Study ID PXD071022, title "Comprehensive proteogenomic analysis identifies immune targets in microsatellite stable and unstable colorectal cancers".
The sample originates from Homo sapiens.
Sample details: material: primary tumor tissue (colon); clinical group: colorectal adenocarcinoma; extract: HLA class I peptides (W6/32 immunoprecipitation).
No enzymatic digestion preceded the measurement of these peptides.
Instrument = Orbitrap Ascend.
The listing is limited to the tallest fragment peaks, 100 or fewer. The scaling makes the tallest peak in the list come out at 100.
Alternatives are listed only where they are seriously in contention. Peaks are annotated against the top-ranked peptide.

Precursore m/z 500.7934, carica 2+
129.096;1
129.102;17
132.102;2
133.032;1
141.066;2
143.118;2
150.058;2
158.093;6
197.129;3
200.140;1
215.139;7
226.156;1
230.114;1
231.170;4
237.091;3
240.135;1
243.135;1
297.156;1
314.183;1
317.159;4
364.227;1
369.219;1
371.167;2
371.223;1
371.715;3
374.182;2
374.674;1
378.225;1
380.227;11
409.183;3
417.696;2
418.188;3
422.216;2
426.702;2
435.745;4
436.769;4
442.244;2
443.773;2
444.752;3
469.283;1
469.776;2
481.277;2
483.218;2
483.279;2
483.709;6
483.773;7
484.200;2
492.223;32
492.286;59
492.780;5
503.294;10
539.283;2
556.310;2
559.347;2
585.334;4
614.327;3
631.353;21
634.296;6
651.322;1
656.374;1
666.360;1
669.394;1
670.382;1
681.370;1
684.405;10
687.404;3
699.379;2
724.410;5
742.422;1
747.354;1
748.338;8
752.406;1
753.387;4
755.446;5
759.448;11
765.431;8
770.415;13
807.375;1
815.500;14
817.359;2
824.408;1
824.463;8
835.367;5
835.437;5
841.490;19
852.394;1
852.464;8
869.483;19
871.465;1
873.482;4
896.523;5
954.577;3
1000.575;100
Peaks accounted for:
y1 +L	132.10
y2 +V	231.17
y5 +KEA	559.35
y6 +Q	687.40
y7 +K	815.50
y8(2+) +A	443.77
b3 +NAK	314.18
b4 +Q	442.24
b6 +KE	699.38
b7 +A	770.42
b8 +V	869.48
y6-H2O	669.39
y6-NH3	670.38
b3-NH3	297.16
b6-H2O	681.37
b7-H2O	752.41
b7-NH3	753.39
b8-NH3	852.46
a2	158.09
a7	742.42
a8	841.49
precursor-NH3(2+)	492.29
precursor	1000.58
Matches: {"NAKQKEAVL": "high, 99%"}
Modifications: none; Theoretical neutral mass: 999.5713 Da; Share of listed intensity explained: 48%; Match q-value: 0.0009; From protein: Probable helicase with zinc finger domain (HELZ, P42694); Position in protein: 643-651; Protein's organism: Homo sapiens; Observed mass: 999.572 Da